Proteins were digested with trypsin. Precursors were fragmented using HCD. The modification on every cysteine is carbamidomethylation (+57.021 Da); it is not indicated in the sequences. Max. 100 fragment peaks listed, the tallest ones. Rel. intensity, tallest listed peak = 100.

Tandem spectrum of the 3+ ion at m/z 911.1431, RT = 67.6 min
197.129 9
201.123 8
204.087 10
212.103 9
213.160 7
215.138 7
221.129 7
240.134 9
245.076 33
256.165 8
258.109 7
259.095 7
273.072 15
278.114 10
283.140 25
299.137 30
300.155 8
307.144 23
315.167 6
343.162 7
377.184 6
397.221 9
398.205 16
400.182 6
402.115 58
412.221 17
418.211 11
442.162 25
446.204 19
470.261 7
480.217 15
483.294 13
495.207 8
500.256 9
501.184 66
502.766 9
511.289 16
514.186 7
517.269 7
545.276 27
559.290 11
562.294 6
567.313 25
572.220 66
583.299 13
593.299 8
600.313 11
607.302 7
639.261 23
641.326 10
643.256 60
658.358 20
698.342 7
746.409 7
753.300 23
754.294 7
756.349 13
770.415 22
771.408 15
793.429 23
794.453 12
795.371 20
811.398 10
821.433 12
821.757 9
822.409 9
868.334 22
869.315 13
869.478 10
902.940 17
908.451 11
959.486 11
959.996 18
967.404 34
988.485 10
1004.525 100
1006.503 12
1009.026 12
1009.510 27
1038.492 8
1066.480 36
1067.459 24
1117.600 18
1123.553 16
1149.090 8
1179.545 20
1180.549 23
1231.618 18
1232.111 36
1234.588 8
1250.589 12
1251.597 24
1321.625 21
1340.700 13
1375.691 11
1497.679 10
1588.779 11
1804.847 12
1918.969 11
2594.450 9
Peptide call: GLVPANYVISENVEELPNPLHEAAR
Match confidence: good
PTMs: none; Chemical formula: C121H191N33O39; Mass error: +3.6 ppm; Backbone bonds with an ion: 10 of 24; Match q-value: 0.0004; Observed mass: 2730.407 Da; Order taken from the database: G1-V3, P4-Y7, S10-E11, N12-V13, P17-N18, P19-L20, H21-R25
Annotation: 1004.525 -> y9, 1232.111 -> y22++ isotope, 793.429 -> y7, 959.996 -> y17++ isotope, 1117.600 -> y10, 1231.618 -> y22++, 902.940 -> y16++, 583.299 -> y5, 1804.847 -> y16, 1009.026 -> y18++, 959.486 -> y17++, 1375.691 -> y12, 1588.779 -> y14, 397.221 -> y7++, 502.766 -> y9++, 698.342 -> b7-NH3